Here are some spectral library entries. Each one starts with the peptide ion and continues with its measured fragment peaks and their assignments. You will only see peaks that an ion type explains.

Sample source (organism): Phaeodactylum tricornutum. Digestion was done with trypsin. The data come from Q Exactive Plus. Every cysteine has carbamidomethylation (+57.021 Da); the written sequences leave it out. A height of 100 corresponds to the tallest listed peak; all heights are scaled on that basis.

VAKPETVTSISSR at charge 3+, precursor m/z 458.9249
102.06	9	immonium E
143.12	20	a2
158.09	17	y1-NH3
161.09	14	internal TS-CO
171.11	17	b2
173.13	34	internal TV-CO
175.12	41	y1
189.09	13	internal TS
199.11	9	internal PE-CO
200.14	11	internal AK
201.12	12	internal TV
227.10	24	internal PE
245.12	12	y2-NH3
262.15	11	y2
310.14	21	internal PET-H2O
328.15	27	internal PET
332.16	19	y3-NH3
349.18	97	y3
427.22	15	internal PETV
456.25	12	internal KPET
462.27	61	y4
531.28	7	y5-H2O
549.30	97	y5
608.34	25	b6-H2O
626.35	37	b6
632.34	9	y6-H2O
650.35	100	y6
725.42	10	b7
1076.55	9	y10
Certainty: almost certain, 99%

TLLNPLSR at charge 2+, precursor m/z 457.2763
175.12	23	y1
183.11	5	internal LS-H2O
183.15	22	internal PL-CO
187.14	100	a2
197.13	5	b2-H2O
201.12	22	internal LS
211.14	12	internal PL
215.14	46	b2
228.13	6	y4-NH3²⁺
236.65	8	y4²⁺
455.26	5	y4-NH3
472.29	44	y4
586.33	34	y5
699.41	66	y6
Certainty: almost certain, 99%